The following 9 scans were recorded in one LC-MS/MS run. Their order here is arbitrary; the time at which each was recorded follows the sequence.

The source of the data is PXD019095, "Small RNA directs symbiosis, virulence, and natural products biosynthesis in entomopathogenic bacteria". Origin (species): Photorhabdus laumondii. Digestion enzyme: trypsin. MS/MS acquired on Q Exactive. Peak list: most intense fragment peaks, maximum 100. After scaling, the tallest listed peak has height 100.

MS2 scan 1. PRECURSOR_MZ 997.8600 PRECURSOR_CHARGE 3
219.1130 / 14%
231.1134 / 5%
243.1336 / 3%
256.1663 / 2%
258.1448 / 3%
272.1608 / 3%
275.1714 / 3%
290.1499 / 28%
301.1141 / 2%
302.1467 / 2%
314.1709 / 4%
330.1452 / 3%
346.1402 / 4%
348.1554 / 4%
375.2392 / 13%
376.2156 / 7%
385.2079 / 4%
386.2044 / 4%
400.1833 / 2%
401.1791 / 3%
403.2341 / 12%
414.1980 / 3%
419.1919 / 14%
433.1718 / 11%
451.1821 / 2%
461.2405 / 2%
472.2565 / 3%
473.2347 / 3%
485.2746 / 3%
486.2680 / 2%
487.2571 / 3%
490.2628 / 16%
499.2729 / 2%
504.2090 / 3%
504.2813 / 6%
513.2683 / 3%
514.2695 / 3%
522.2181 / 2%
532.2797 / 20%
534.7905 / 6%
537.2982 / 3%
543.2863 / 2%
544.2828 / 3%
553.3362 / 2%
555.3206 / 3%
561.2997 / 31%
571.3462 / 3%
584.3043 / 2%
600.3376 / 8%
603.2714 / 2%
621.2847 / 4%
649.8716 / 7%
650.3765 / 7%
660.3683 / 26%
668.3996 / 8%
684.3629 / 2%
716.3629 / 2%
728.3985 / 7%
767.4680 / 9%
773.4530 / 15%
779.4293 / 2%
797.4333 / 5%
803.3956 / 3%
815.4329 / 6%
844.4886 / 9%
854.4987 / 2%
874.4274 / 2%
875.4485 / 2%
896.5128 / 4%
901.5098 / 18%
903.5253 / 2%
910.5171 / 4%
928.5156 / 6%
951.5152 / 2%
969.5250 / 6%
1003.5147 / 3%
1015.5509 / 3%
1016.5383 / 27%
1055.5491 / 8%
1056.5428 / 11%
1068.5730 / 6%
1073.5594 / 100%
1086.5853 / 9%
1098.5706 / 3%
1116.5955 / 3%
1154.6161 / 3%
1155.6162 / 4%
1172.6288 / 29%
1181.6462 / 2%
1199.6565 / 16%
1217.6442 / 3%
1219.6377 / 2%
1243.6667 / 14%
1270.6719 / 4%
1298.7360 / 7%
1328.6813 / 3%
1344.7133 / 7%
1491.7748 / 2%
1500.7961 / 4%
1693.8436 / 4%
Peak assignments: y2 (275.1714), y3 (376.2156), y4 (490.2628), y5 (561.2997), y6 (660.3683), y7 (773.4530), y8 (844.4886), y9 (901.5098), y10 (1016.5383), y11 (1073.5594), y12 (1172.6288), y13 (1243.6667), y14 (1344.7133), y15 (1491.7748), y17 (1693.8436), b2 (219.1130), b3 (290.1499), b4 (403.2341), b5 (532.2797), b7 (728.3985), b8 (815.4329), b9 (928.5156), b10 (1015.5509), b11 (1086.5853), b13 (1298.7360), b15 (1500.7961), y2-NH3 (258.1448), y4-H2O (472.2565), y4-NH3 (473.2347), y5-H2O (543.2863), y11-H2O (1055.5491), y11-NH3 (1056.5428), y12-H2O (1154.6161), b5-H2O (514.2695), b11-H2O (1068.5730), a4 (375.2392), a5 (504.2813), int(IE) (243.1336), int(AAI) (256.1663), int(LSA) (272.1608), int(GN(+0.98)GA) (301.1141), int(AIE) (314.1709), int(AAIE) (385.2079), int(VANT) (386.2044), int(SDFT) (451.1821), int(PVSLSA) (555.3206), y12-H2O M+1 (1155.6162)
Best hit: FAAIEPVSLSALVSDFTAVGN(+0.98)GAIVANTQK
Confidence: very high
RT (min): 82.2

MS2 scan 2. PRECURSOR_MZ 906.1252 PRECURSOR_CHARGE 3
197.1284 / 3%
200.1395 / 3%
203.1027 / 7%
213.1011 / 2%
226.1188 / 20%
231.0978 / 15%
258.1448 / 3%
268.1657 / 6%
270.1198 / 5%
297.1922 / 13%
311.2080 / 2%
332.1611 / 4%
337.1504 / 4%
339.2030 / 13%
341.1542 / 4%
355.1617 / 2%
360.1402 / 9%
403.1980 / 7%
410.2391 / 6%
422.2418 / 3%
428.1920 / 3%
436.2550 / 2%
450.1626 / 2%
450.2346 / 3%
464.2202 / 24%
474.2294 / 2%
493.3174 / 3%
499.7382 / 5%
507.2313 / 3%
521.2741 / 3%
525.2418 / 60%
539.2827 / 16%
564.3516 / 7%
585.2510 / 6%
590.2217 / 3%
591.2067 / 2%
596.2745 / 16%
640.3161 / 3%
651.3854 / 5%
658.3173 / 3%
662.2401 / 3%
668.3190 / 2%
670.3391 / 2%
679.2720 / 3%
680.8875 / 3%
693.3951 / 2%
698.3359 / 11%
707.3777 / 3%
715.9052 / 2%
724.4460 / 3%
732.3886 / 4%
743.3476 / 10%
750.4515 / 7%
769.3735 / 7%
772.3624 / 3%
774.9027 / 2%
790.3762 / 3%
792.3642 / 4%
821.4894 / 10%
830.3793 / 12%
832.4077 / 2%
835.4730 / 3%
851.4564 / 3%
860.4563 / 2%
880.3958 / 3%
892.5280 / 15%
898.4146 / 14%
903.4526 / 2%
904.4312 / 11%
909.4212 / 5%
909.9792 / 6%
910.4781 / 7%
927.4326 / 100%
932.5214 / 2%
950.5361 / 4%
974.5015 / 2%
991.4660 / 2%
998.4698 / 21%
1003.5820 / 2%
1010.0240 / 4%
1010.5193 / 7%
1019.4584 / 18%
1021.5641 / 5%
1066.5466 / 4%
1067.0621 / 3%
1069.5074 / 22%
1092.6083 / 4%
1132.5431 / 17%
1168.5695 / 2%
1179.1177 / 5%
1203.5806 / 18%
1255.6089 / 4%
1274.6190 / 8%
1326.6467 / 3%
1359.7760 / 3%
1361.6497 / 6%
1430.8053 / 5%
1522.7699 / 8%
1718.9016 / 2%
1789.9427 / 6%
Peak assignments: y2 (213.1011), y3 (270.1198), y4 (341.1542), y5 (428.1920), y6 (525.2418), y7 (596.2745), y8 (743.3476), y9 (830.3793), y10 (927.4326), y10++ (464.2202), y11 (998.4698), y11++ (499.7382), y12 (1069.5074), y13 (1168.5695), y14 (1255.6089), y15 (1326.6467), y17 (1522.7699), y20++ (909.9792), y21++ (974.5015), y22++ (1010.0240), y25++ (1179.1177), b2 (231.0978), b3 (360.1402), b5 (585.2510), b6 (698.3359), b7 (769.3735), b8 (898.4146), b15++ (774.9027), b17 (1718.9016), b18 (1789.9427), y6-H2O (507.2313), y10-H2O (909.4212), b12-NH3 (1274.6190), a2 (203.1027), a6 (670.3391), int(PV) (197.1284), int(AK) (200.1395), int(PQ) (226.1188), int(VAS) (258.1448), int(PVA) (268.1657), int(PAK) (297.1922), int(PSF) (332.1611), int(EPQ-H2O) (337.1504), int(PQI) (339.2030), int(EPQ) (355.1617), int(APSF) (403.1980), int(PQIA) (410.2391), int(PAKPV) (493.3174), int(PQIAE) (539.2827), int(PAKPVA) (564.3516), y20++ M+1 (910.4781), y22++ M+1 (1010.5193)
Best hit: TEEPQIAEPAKPVASVAAPSFAPSAGGH
Confidence: very high
RT (min): 42.5

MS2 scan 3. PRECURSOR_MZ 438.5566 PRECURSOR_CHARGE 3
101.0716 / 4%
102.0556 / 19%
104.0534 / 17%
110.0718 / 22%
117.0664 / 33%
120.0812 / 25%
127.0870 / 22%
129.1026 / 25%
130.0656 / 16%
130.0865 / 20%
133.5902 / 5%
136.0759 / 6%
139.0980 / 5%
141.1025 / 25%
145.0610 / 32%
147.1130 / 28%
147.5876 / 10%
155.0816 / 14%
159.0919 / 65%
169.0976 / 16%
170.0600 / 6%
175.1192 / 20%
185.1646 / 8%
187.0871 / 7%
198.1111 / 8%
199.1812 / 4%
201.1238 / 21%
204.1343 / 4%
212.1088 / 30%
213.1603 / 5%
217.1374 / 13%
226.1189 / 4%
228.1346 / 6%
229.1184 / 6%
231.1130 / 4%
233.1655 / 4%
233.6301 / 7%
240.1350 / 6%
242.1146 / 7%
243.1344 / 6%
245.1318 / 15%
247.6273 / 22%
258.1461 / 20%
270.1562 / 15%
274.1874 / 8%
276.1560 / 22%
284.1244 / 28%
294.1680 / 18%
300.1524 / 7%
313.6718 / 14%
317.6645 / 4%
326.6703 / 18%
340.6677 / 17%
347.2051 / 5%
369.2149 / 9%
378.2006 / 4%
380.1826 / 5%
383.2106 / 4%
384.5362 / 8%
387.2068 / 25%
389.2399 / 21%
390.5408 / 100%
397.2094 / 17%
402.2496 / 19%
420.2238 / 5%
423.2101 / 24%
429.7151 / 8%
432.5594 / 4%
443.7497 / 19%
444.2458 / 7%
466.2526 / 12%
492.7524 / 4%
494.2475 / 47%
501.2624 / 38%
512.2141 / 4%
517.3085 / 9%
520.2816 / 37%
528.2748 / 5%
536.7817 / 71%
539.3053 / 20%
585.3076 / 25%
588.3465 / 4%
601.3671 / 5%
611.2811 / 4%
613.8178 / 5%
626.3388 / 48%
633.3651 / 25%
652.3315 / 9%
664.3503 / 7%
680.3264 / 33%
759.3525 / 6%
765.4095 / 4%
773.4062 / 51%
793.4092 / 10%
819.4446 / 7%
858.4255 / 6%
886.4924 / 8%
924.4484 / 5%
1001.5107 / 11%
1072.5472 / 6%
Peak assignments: y1 (175.1192), y2 (274.1874), y3 (402.2496), y4 (539.3053), y4++ (270.1562), y5 (626.3388), y5++ (313.6718), y6 (773.4062), y6++ (387.2068), y7 (886.4924), y7++ (443.7497), y8 (1001.5107), y8++ (501.2624), y9 (1072.5472), y9++ (536.7817), y10++ (585.3076), y10+++ (390.5408), y11++ (613.8178), b2 (145.0610), b3 (242.1146), y6-H2O++ (378.2006), y8-NH3++ (492.7524), a2 (117.0664), prec-H2O+++ (432.5594), int(GPA) (226.1189), int(PAD) (284.1244), int(ADI) (300.1524), int(PADI) (397.2094), imm. Q (101.0716), imm. H (110.0718), imm. F (120.0812), y7++ M+1 (444.2458)
Best hit: SGPADIFSHQVR
Confidence: very high
RT (min): 31.5

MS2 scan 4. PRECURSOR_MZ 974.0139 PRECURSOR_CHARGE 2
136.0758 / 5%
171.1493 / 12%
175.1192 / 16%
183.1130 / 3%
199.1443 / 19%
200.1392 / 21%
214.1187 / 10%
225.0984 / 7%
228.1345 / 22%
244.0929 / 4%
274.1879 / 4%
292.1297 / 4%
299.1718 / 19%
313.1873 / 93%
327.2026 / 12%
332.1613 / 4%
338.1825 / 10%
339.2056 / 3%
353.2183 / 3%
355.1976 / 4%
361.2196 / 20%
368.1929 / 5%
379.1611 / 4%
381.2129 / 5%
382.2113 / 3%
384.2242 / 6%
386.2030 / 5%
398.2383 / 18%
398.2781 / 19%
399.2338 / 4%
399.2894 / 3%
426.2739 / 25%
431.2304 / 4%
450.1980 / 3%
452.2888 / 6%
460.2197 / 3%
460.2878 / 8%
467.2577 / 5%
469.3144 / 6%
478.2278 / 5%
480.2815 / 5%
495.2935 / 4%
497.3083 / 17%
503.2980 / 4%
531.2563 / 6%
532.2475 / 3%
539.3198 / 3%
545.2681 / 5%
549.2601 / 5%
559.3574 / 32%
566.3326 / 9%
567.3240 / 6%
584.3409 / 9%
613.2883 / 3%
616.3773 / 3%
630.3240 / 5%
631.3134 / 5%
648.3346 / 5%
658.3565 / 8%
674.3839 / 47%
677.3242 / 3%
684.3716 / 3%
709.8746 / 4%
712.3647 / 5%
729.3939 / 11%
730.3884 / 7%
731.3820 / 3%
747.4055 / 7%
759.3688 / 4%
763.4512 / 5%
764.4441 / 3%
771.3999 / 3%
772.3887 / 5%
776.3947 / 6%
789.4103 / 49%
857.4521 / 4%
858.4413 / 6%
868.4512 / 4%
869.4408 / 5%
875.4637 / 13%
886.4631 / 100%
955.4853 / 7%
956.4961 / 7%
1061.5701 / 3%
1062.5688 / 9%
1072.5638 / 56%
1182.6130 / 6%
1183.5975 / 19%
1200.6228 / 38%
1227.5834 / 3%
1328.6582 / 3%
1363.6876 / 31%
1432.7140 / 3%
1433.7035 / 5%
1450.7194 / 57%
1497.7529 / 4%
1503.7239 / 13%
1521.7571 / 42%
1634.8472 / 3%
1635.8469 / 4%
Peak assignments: y1 (175.1192), y2 (274.1879), y3 (361.2196), y4 (460.2878), y5 (559.3574), y6 (674.3839), y7 (789.4103), y8 (886.4631), y10 (1072.5638), y11 (1200.6228), y12 (1363.6876), y13 (1450.7194), y14 (1521.7571), y15 (1634.8472), b2 (199.1443), b3 (313.1873), b4 (426.2739), b5 (497.3083), b6 (584.3409), b7 (747.4055), b8 (875.4637), b10 (1061.5701), y7-H2O (771.3999), y7-NH3 (772.3887), y8-H2O (868.4512), y8-NH3 (869.4408), y9-H2O (955.4853), y11-H2O (1182.6130), y11-NH3 (1183.5975), y13-H2O (1432.7140), y13-NH3 (1433.7035), b5-NH3 (480.2815), b6-H2O (566.3326), b7-H2O (729.3939), b8-H2O (857.4521), b8-NH3 (858.4413), a2 (171.1493), a4 (398.2781), a5 (469.3144), int(NI-CO) (200.1392), int(VN) (214.1187), int(NI) (228.1345), int(YQ) (292.1297), int(NIA) (299.1718), int(VNI) (327.2026), int(SYQ) (379.1611), int(NIAS) (386.2030), int(VNIA) (398.2383), int(ASYQ) (450.1980), int(SYQV) (478.2278), int(PN(+0.98)DVVS) (613.2883), imm. Y (136.0758), b7-H2O M+1 (730.3884), b7-H2O M+2 (731.3820), y9-H2O M+1 (956.4961), y15 M+1 (1635.8469)
Best hit: VVNIASYQVSPN(+0.98)DVVSVR
Confidence: very high
RT (min): 47.1

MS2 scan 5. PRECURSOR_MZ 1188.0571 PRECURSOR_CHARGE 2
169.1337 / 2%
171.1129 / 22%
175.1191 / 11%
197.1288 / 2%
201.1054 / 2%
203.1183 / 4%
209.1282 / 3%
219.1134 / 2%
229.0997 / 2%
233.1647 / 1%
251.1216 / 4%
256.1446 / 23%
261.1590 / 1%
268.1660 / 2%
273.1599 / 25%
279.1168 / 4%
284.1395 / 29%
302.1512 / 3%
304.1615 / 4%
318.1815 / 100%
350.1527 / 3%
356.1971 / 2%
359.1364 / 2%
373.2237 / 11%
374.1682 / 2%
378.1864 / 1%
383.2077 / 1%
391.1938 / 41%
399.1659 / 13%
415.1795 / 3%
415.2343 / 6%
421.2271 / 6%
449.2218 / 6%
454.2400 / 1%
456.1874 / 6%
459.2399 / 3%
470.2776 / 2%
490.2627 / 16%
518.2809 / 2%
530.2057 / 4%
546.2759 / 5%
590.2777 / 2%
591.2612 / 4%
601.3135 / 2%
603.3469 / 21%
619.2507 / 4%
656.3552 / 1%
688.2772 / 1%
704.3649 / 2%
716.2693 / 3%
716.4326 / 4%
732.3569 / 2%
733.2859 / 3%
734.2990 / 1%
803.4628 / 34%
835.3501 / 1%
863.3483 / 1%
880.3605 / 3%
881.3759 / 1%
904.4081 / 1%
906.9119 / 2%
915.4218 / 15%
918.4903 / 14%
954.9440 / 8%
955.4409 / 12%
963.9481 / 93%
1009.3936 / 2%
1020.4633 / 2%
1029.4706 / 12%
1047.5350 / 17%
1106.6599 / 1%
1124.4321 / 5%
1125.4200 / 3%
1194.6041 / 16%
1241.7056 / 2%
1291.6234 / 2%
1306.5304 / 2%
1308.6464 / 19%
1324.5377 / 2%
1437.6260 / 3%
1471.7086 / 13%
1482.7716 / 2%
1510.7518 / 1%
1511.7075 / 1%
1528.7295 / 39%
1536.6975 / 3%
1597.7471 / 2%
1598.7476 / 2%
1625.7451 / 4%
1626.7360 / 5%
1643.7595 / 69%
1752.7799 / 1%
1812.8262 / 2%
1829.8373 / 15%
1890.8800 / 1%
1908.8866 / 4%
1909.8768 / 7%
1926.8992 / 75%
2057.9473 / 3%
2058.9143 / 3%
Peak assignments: y1 (175.1191), y2 (304.1615), y3 (391.1938), y4 (490.2627), y5 (603.3469), y6 (716.4326), y7 (803.4628), y8 (918.4903), y9 (1047.5350), y10 (1194.6041), y11 (1308.6464), y12 (1471.7086), y13 (1528.7295), y14 (1643.7595), y15 (1829.8373), y15++ (915.4218), y16 (1926.8992), y16++ (963.9481), y17 (2057.9473), y17++ (1029.4706), b2 (171.1129), b3 (318.1815), b4 (449.2218), b5 (546.2759), b6 (732.3569), b8 (904.4081), y3-NH3 (374.1682), y11-NH3 (1291.6234), y13-NH3 (1511.7075), y14-H2O (1625.7451), y14-NH3 (1626.7360), y15-NH3 (1812.8262), y15-NH3++ (906.9119), y16-H2O (1908.8866), y16-NH3 (1909.8768), y16-H2O++ (954.9440), y16-NH3++ (955.4409), y17-H2O++ (1020.4633), a4 (421.2271), a5 (518.2809), a6 (704.3649), int(MP-CO) (201.1054), int(AF) (219.1134), int(MP) (229.0997), int(FM-CO) (251.1216), int(PW-CO) (256.1446), int(FM) (279.1168), int(PW) (284.1395), int(AFM) (350.1527), int(WN(+0.98)G) (359.1364), int(PWN(+0.98)) (399.1659), int(MPW) (415.1795), int(PWN(+0.98)G) (456.1874), int(MPWN(+0.98)) (530.2057), int(PWN(+0.98)GY) (619.2507), int(PWN(+0.98)GYN) (733.2859), int(PWN(+0.98)GYN) M+1 (734.2990)
Best hit: VAFMPWN(+0.98)GYNFEDSILVSER
Confidence: very high
RT (min): 74.2

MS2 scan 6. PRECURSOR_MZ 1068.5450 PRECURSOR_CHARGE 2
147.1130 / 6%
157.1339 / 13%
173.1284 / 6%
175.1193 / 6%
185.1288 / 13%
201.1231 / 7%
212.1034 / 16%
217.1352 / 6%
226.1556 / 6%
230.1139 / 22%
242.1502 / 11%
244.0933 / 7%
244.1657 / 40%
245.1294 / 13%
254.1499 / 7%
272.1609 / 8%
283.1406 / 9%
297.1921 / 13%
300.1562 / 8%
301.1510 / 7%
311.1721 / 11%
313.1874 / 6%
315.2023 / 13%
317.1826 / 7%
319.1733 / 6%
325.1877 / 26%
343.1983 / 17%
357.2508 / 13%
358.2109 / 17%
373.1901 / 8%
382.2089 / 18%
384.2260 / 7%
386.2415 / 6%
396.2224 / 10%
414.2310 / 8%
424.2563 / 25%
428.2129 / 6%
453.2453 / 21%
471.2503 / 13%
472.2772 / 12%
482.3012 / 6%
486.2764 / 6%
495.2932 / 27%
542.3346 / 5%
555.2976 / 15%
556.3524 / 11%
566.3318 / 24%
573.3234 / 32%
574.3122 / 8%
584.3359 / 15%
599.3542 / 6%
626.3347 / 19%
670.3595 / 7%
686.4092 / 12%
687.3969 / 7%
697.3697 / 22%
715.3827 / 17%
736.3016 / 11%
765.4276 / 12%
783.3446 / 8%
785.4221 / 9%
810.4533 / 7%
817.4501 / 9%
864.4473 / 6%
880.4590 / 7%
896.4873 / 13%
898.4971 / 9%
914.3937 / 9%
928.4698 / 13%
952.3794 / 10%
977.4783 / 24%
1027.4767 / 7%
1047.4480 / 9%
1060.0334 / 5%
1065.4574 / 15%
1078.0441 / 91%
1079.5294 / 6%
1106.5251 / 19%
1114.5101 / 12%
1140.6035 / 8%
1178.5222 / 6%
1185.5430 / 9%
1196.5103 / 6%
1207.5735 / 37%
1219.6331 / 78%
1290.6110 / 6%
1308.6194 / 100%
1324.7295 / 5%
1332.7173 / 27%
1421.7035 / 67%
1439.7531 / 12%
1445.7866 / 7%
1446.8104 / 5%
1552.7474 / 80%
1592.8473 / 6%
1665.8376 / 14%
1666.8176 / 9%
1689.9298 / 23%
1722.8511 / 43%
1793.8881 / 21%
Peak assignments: y1 (147.1130), y2 (244.1657), y3 (357.2508), y4 (472.2772), y5 (573.3234), y6 (686.4092), y7 (817.4501), y8 (977.4783), y9 (1106.5251), y10 (1207.5735), y11 (1308.6194), y12 (1421.7035), y13 (1552.7474), y14 (1665.8376), y15 (1722.8511), y16 (1793.8881), b3 (230.1139), b4 (343.1983), b5 (414.2310), b7 (584.3359), b8 (715.3827), y2-H2O (226.1556), y11-H2O (1290.6110), b3-H2O (212.1034), b4-H2O (325.1877), b5-H2O (396.2224), b6-H2O (453.2453), b7-H2O (566.3318), b8-H2O (697.3697), b9-H2O (810.4533), a4 (315.2023), a5 (386.2415), a7 (556.3524), a8 (687.3969), prec-NH3++ (1060.0334), int(IA-CO) (157.1339), int(SI-CO) (173.1284), int(IA) (185.1288), int(SI) (201.1231), int(LM-CO) (217.1352), int(IAG) (242.1502), int(LM) (245.1294), int(ASI-H2O) (254.1499), int(ASI) (272.1609), int(LMI) (358.2109), int(AGLM) (373.1901), y14 M+1 (1666.8176)
Best hit: AASIAGLMITTEC(+57.02)MITDLPK
Confidence: very high
RT (min): 82.1

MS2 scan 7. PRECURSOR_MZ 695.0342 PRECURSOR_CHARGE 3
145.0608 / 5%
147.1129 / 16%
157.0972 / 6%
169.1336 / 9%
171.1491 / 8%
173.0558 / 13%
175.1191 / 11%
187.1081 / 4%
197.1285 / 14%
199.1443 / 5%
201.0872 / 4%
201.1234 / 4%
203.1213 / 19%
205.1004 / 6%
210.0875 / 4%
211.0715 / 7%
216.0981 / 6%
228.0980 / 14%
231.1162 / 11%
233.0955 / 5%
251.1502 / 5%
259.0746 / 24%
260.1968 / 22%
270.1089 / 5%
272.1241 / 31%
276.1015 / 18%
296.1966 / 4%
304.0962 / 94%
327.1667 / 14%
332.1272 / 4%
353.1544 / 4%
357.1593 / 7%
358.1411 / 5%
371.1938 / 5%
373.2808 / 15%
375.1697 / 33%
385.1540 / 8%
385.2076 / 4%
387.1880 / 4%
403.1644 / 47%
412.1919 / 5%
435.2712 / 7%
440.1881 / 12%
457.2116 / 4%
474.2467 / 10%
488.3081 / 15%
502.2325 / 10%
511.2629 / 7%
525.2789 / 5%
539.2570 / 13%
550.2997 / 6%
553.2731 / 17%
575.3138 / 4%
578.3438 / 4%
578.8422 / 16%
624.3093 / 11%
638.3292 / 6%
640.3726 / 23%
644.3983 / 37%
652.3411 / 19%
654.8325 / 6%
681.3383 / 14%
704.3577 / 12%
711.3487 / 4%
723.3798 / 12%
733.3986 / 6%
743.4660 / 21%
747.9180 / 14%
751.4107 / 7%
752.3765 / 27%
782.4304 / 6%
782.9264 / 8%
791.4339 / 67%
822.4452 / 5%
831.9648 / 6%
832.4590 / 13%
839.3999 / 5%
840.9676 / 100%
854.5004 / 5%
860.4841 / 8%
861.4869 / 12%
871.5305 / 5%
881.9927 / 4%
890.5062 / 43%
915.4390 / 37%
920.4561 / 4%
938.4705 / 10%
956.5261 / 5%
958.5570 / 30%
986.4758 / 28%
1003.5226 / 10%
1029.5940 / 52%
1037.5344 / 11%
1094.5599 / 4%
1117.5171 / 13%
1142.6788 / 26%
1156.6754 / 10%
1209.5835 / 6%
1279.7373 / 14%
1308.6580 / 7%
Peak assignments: y1 (147.1129), y2 (260.1968), y3 (373.2808), y4 (488.3081), y6 (644.3983), y7 (743.4660), y8 (871.5305), y9 (958.5570), y10 (1029.5940), y11 (1142.6788), y12 (1279.7373), y12++ (640.3726), y14++ (747.9180), y15++ (791.4339), y16++ (840.9676), y17++ (890.5062), b2 (173.0558), b3 (304.0962), b4 (403.1644), b5 (502.2325), y8-NH3 (854.5004), y15-H2O++ (782.4304), y15-NH3++ (782.9264), y16-H2O++ (831.9648), y16-NH3++ (832.4590), y17-NH3++ (881.9927), b4-H2O (385.1540), b14-H2O++ (711.3487), a2 (145.0608), a3 (276.1015), a4 (375.1697), int(VG) (157.0972), int(VV-CO) (171.1491), int(VS) (187.1081), int(VV) (199.1443), int(MV-CO) (203.1213), int(SQ) (216.0981), int(MV) (231.1162), int(HL) (251.1502), int(GVD) (272.1241), int(SQH) (353.1544), int(VGVD) (371.1938), int(GVDI) (385.2076), int(SSQH) (440.1881)
Best hit: N(+0.98)GMVVSSQHLASQVGVDILK
Confidence: very high
RT (min): 56.8

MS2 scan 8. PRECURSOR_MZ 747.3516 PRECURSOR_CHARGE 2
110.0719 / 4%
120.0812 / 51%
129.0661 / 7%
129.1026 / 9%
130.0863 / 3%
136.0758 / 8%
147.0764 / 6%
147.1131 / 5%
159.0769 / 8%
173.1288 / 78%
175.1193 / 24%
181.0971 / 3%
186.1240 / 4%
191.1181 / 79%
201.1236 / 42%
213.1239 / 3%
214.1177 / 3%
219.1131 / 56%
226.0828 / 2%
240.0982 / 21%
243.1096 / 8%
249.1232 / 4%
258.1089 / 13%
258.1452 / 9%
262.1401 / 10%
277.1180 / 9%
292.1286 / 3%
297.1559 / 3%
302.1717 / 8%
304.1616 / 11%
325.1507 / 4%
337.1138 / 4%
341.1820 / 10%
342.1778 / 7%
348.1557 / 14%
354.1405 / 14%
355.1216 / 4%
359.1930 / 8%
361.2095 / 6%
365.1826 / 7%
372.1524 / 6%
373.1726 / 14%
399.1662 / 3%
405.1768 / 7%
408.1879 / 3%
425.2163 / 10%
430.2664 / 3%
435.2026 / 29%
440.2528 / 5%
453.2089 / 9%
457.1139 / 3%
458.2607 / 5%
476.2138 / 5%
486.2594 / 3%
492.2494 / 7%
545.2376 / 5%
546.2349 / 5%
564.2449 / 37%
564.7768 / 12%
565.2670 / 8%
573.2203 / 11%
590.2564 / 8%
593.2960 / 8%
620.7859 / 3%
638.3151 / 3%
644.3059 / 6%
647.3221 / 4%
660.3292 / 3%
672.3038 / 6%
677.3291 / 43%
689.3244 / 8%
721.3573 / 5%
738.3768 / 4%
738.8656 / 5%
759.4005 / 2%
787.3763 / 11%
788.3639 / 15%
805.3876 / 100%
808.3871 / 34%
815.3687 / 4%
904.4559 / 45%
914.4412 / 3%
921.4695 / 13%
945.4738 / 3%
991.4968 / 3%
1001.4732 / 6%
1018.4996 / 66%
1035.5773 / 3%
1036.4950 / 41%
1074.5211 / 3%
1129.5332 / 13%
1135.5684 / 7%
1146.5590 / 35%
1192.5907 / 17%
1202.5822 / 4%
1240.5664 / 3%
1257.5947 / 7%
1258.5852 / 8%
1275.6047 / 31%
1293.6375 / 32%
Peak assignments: y1 (175.1193), y2 (304.1616), y3 (435.2026), y4 (564.2449), y5 (677.3291), y6 (805.3876), y7 (904.4559), y8 (1018.4996), y9 (1146.5590), y10 (1275.6047), b2 (219.1131), b3 (348.1557), b4 (476.2138), b5 (590.2564), b6 (689.3244), y4-H2O (546.2349), y6-H2O (787.3763), y6-NH3 (788.3639), y8-NH3 (1001.4732), y9-NH3 (1129.5332), y9-H2O++ (564.7768), y9-NH3++ (565.2670), y10-H2O (1257.5947), y10-NH3 (1258.5852), b6-NH3 (672.3038), a2 (191.1181), int(NV-CO) (186.1240), int(NV) (214.1177), int(EQ-H2O) (240.0982), int(QN) (243.1096), int(FE-CO) (249.1232), int(EQ) (258.1089), int(FE) (277.1180), int(QNV) (342.1778), int(EQN-H2O) (354.1405), int(EQN) (372.1524), int(FEQ) (405.1768), imm. F (120.0812)
Best hit: AFEQNVQLEMER
Confidence: high
RT (min): 35.9

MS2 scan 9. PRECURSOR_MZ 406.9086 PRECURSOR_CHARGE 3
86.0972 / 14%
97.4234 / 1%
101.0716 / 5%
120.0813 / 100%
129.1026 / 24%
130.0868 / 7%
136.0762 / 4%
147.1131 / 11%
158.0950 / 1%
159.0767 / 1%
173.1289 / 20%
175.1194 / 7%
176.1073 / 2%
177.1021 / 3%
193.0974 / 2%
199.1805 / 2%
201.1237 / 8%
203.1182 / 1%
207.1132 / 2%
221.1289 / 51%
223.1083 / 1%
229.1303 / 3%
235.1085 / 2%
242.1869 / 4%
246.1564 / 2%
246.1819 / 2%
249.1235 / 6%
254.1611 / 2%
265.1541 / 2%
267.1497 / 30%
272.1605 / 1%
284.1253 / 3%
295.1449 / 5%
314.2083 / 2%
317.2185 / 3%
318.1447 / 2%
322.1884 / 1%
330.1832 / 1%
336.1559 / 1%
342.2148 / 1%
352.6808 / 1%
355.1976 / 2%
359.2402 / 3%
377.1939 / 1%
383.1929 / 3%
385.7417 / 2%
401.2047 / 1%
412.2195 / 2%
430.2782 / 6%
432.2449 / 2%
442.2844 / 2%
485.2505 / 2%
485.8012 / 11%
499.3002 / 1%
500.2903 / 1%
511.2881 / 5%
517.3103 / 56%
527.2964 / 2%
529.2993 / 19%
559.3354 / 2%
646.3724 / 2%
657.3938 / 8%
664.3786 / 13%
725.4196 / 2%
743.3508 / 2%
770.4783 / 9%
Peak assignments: y1 (147.1131), y2 (246.1819), y3 (317.2185), y4 (432.2449), y5 (529.2993), y5++ (265.1541), y6 (657.3938), y7 (770.4783), y7++ (385.7417), y8++ (442.2844), y9++ (485.8012), y10++ (559.3354), b2 (249.1235), b3 (336.1559), y1-H2O (129.1026), y1-NH3 (130.0868), b3-H2O (318.1447), a2 (221.1289), int(SI-CO) (173.1289), int(SI) (201.1237), int(FS-CO) (207.1132), int(FS) (235.1085), int(IK) (242.1869), int(PN(+0.98)A) (284.1253), int(SII) (314.2083), int(PN(+0.98)AV) (383.1929), int(KPN(+0.98)A) (412.2195), imm. L/I (86.0972), imm. F (120.0813)
Best hit: TFSIIKPN(+0.98)AVK
Confidence: very high
RT (min): 33.5